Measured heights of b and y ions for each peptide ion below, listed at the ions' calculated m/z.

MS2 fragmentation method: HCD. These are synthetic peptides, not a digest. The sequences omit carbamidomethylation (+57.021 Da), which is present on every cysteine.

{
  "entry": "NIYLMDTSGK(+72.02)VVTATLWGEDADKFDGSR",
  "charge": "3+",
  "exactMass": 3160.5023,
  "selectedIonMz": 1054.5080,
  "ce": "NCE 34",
  "mz_values": [175.119, 228.134, 262.151, 319.172, 391.198, 504.282, 709.363, 895.427, 1010.454, 1196.518, 1382.597, 1495.681, 1596.729, 1867.882],
  "intensity_values": [540, 999, 101, 443, 862, 180, 341, 267, 498, 490, 406, 190, 166, 163],
  "ion": ["y1", "b2", "y2", "y3", "b3", "b4", "y6", "y8", "y9", "y11", "y12", "y13", "y14", "y17"]
}

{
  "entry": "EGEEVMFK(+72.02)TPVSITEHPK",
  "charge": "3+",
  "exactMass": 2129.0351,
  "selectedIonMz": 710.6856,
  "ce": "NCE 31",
  "mz_values": [147.113, 187.071, 244.166, 316.114, 362.703, 381.224, 406.219, 445.157, 455.753, 504.280, 510.267, 544.225, 554.803, 611.315, 654.862, 675.265, 724.399, 728.396, 760.371, 811.431, 822.334, 910.499, 943.946, 1007.552, 1108.600, 1308.716],
  "intensity_values": [904, 241, 826, 301, 18, 434, 41, 157, 43, 368, 84, 327, 105, 279, 30, 30, 197, 14, 999, 727, 17, 78, 49, 822, 308, 49],
  "ion": ["y1", "b2", "y2", "b3", "y6(2+)", "y3", "y7(2+)", "b4", "y8(2+)", "y9(2+)", "y4", "b5", "y10(2+)", "y5", "y11(2+)", "b6", "y6", "y12(2+)", "b13(2+)", "y7", "b7", "y8", "b16(2+)", "y9", "y10", "y11"]
}

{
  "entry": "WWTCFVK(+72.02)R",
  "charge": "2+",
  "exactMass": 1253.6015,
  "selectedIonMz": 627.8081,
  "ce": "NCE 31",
  "mz_values": [175.119, 311.190, 373.166, 375.235, 474.214, 474.303, 621.372, 781.403],
  "intensity_values": [999, 39, 553, 889, 125, 724, 978, 3],
  "ion": ["y1", "y4(2+)", "b2", "y2", "b3", "y3", "y4", "y5"]
}

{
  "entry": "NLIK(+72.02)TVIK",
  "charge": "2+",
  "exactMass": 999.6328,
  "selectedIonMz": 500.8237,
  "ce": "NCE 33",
  "mz_values": [147.113, 228.134, 260.197, 341.218, 359.265, 387.260, 443.802, 460.313, 642.382, 660.429, 773.513, 886.597],
  "intensity_values": [235, 360, 137, 147, 81, 87, 25, 249, 57, 640, 999, 30],
  "ion": ["y1", "b2", "y2", "b3", "y3", "y6(2+)", "y7(2+)", "y4", "b5", "y5", "y6", "y7"]
}

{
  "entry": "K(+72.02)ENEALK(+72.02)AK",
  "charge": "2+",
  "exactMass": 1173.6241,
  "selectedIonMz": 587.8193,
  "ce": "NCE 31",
  "mz_values": [147.113, 218.150, 287.129, 330.166, 379.190, 418.266, 423.240, 444.209, 479.248, 531.350, 573.251, 602.387, 644.289, 731.430, 757.373, 845.473, 957.489, 974.515],
  "intensity_values": [606, 396, 39, 545, 12, 543, 33, 157, 30, 248, 110, 457, 77, 180, 131, 999, 143, 384],
  "ion": ["y1", "y2", "b4(2+)", "b2", "b6(2+)", "y3", "y7(2+)", "b3", "b7(2+)", "y4", "b4", "y5", "b5", "y6", "b6", "y7", "b7", "y8"]
}